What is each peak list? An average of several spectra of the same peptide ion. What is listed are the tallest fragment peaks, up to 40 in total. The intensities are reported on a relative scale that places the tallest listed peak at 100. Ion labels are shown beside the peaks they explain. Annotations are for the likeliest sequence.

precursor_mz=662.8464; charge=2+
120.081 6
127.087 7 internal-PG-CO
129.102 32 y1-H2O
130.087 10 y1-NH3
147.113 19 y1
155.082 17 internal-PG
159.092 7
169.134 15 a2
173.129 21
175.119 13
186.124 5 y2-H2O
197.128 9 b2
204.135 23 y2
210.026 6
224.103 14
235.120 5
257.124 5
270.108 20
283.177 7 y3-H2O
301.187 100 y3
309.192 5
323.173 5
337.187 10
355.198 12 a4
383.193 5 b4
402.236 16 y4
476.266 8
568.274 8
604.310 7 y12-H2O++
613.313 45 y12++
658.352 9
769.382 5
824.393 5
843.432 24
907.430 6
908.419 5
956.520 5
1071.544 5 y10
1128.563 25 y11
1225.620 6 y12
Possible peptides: {"VPGS(+42.01)IGQNQTPGK": "confident"}
Modified residues: acetylation on S4 | Theoretical neutral mass: 1323.6783 Da | Intensity explained: 66% | Bonds covered: 8 of 12 | Species: Escherichia coli | Residues the ladder does not order: I5-Q9

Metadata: Sampled organism(s): Escherichia coli. Fragmented using HCD.